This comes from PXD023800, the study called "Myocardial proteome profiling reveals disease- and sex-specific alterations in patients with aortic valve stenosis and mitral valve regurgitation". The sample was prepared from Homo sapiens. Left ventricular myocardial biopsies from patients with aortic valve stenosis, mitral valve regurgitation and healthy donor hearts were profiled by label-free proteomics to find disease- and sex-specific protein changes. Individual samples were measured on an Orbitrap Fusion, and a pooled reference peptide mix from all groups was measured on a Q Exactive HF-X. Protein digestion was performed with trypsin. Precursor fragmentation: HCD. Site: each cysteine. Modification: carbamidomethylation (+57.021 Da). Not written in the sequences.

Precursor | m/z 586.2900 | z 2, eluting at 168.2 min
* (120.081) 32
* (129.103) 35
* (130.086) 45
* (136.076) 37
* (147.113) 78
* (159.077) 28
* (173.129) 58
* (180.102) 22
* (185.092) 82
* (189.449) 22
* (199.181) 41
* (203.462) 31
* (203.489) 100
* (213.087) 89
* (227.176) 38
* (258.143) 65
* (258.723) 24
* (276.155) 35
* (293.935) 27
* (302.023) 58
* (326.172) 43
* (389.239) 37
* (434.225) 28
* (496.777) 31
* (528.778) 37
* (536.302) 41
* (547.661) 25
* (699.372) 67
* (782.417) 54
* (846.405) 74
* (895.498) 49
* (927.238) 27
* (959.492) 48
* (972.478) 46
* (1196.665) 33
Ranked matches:
1) DPLM(ox)YFIEK, probability 0.99
Modifications: oxidation on M4 | Error: +2.0 ppm | Explained intensity: 58% | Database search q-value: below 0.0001 | Protein: Myomesin-2 (MYOM2, P54296) | Organism: Homo sapiens
Assignments:
mz,ion
120.081,immonium F
129.103,y(1)-H2O
130.086,y(1)-NH3
136.076,immonium Y
147.113,y(1)
185.092,a(2)
213.087,b(2)
258.143,y(2)-H2O
276.155,y(2)
326.172,b(3)
389.239,y(3)
496.777,y(8)-CH4SO++
528.778,y(8)++
536.302,y(4)
699.372,y(5)
846.405,y(6)
895.498,y(7)-CH4SO
959.492,y(7)